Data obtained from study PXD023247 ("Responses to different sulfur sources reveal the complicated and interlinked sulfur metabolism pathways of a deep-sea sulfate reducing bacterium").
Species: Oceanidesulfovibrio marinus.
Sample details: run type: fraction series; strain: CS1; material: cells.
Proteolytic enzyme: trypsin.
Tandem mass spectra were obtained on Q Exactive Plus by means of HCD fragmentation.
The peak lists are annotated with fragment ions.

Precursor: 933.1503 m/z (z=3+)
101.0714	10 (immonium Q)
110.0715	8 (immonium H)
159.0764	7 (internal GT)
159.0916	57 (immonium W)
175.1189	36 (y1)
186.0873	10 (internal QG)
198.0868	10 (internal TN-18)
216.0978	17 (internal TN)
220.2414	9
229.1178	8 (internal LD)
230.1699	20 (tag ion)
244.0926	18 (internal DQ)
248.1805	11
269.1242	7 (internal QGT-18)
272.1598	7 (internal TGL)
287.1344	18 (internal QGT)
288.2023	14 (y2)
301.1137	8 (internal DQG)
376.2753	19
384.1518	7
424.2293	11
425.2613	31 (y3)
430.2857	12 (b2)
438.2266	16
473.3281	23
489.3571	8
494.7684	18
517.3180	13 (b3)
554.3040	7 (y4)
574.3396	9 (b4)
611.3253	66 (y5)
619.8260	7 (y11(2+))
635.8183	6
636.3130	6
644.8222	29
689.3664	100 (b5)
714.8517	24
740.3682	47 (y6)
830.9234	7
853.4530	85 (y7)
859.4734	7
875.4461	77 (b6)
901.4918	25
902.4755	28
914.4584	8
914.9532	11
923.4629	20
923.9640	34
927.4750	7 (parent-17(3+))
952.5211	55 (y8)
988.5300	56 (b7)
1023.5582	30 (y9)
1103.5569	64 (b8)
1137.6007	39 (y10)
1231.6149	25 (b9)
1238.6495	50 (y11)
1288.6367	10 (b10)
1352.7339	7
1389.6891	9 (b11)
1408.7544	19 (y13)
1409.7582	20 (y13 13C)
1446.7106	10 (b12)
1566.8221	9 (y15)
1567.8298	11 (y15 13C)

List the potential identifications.
  [+229.1629]-SLSGDWLDQGTGLTNAVLEGEHLR	0.99

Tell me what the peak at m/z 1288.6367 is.
m/z 1288.6367 corresponds to b10, i.e. the first 10 residues (SLSGDWLDQG), charge 1+.

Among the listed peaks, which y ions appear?
y1, y2, y3, y4, y5, y6, y7, y8, y9, y10, y11, y13 and y15.

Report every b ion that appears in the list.
b2, b3, b4, b5, b6, b7, b8, b9, b10, b11 and b12.

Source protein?
VOC family protein (E8L03_13295, A0ABX6NJM4), residues 36 to 59.